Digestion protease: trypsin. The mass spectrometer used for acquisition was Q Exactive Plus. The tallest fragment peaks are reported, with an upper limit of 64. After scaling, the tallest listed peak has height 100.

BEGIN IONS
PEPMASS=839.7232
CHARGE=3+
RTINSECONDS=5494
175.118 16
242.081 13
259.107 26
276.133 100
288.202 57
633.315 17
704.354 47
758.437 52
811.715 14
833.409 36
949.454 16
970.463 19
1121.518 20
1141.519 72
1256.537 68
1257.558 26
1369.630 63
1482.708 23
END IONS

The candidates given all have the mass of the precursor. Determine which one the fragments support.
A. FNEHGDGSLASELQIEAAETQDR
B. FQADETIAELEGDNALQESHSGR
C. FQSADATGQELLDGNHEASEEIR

Candidate C, FQSADATGQELLDGNHEASEEIR. Matching b and y ions: 1 for A, 3 for B and 13 for C.

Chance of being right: 0.99
Peak identities: y1 at 175.12 | b2-17 at 259.11 | b2 at 276.13 | y2 at 288.20 | y5 at 633.32 | y6 at 704.35 | y7 at 833.41 | y17(2+) at 949.45 | y8 at 970.46 | y21(2+) at 1121.52 | y10 at 1141.52 | y11 at 1256.54 | y12 at 1369.63 | y13 at 1482.71